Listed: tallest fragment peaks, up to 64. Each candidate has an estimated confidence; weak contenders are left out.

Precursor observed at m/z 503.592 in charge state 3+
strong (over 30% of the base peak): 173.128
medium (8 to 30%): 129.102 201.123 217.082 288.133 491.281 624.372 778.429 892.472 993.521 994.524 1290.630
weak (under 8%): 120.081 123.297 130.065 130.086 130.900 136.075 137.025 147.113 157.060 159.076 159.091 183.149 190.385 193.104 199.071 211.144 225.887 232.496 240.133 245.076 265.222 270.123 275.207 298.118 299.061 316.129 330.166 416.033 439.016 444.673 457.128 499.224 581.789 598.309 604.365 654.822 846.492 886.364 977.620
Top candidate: SLEWTNSSLSEKK
Probability: 99%
Elemental formula: C65H105N17O24 | Calculated monoisotopic mass: 1507.7518 Da | Intensity explained: 76% | Cleavages seen: 9 of 12 | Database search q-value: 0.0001 | Organism: Arabidopsis thaliana | Order not shown by the fragments: S1-L2, S10-E11
Matched peaks: 129.102: y1-H2O, 130.086: y1-NH3, 147.113: y1, 159.091: imm. W, 173.128: a2, 199.071: int. SE-H2O, 201.123: b2, 217.082: int. SE, 270.123: int. WT-H2O, 275.207: y2, 288.133: int. WT, 298.118: int. EW-H2O, 316.129: int. EW, 330.166: b3, 491.281: y4, 581.789: y10-NH3++, 604.365: y5, 654.822: y11++, 778.429: y7, 892.472: y8, 993.521: y9, 994.524: y9 13C, 1290.630: y11-H2O

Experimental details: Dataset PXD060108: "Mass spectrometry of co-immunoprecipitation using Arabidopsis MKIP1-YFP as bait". Species: Arabidopsis thaliana. Conditions of this sample: strain: Col-0; extract: anti-YFP co-immunoprecipitate. Proteins were proteolysed with trypsin. MS used: Q Exactive. Fragment peaks have been charge-reduced to 1+ wherever their charge could be determined.